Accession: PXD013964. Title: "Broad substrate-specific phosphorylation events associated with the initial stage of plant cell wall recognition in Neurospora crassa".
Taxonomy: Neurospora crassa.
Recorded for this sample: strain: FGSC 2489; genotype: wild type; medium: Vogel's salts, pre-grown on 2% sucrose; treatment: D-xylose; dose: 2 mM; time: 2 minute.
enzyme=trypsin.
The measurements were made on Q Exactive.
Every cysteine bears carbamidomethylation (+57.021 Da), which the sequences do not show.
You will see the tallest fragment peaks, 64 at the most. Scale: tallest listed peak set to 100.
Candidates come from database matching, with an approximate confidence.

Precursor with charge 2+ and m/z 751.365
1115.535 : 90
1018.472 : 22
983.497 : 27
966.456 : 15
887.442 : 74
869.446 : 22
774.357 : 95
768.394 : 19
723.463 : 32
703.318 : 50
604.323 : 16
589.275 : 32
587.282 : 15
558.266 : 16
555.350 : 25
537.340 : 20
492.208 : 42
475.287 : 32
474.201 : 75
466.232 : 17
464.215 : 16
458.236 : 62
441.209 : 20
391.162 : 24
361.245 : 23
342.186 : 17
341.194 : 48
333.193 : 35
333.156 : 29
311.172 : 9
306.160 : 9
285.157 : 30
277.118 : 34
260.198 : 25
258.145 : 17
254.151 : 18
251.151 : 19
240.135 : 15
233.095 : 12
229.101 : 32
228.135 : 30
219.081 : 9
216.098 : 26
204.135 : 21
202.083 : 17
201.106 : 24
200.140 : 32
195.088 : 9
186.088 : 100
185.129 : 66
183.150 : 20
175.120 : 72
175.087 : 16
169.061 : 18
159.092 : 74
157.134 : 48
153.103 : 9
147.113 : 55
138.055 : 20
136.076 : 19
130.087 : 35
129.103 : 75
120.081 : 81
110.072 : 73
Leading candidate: ANFWNTAENLHGK
Certainty: 99%
Other candidates: none close
Mods: none | Elemental formula: C67H96N20O20 | Calculated mass: 1500.7110 Da | Share of listed intensity explained: 32% | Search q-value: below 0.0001 | Protein's organism: Neurospora crassa | Measured neutral mass: 1500.715 Da | Stretches of unproven order: A1-N2, A7-L10
Peaks accounted for: 186.088 = b2 | 120.081 = immonium F | 129.103 = y1-H2O | 159.092 = immonium W | 110.072 = immonium H | 147.113 = y1 | 341.194 = y3 | 130.087 = y1-NH3 | 333.156 = b3 | 983.497 = y9 | 869.446 = y8 | 204.135 = y2 | 768.394 = y7 | 169.061 = b2-NH3 | 966.456 = y9-NH3